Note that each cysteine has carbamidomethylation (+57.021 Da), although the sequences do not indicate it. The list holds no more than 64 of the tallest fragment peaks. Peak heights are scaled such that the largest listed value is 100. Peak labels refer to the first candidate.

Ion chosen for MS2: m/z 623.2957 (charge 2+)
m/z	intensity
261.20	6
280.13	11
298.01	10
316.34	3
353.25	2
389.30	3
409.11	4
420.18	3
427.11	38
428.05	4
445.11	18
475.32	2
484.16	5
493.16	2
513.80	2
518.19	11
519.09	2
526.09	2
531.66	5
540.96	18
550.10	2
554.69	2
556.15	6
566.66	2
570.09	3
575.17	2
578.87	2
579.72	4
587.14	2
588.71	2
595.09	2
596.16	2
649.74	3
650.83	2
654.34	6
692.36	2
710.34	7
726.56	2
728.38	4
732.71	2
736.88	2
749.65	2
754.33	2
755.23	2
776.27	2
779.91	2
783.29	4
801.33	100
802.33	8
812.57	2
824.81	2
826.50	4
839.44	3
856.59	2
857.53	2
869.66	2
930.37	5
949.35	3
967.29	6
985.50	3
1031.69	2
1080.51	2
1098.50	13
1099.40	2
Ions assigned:
| m/z | ion |
|---|---|
| 261.20 | y_2 |
| 389.30 | y_3 |
| 518.19 | y_4 |
| 801.33 | y_7 |
| 930.37 | y_8 |
| 445.11 | b_4 |
| 728.38 | b_7 |
| 985.50 | b_9 |
| 1098.50 | b_10 |
| 783.29 | y_7-H2O |
| 298.01 | b_3-H2O |
| 427.11 | b_4-H2O |
| 710.34 | b_7-H2O |
| 839.44 | b_8-H2O |
| 967.29 | b_9-H2O |
| 428.05 | b_4-H2O iso1 |
| 519.09 | y_4 iso1 |
| 802.33 | y_7 iso1 |
| 1099.40 | b_10 iso1 |
Candidates, best first:
- [+42.0106]-ATTEPSVEQLE, 0.99
Modified residues: acetylation on the N-terminus | Chemical formula: C52H84N12O23 | Calculated mass: 1244.5772 Da | Cleavages seen: 6 of 10 | Protein's organism: Schizosaccharomyces pombe | Measured neutral mass: 1244.577 Da

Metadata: The sample was sourced from Schizosaccharomyces pombe OY26. Recorded for this sample: strain: oy26; material: whole cell lysate; extract: in-gel digest with GluC. Protease for the digest: Glu-C. MS2 spectra: CID, acquired on LTQ Orbitrap Elite. Fragments were measured at unit resolution, so match them within 0.5 m/z.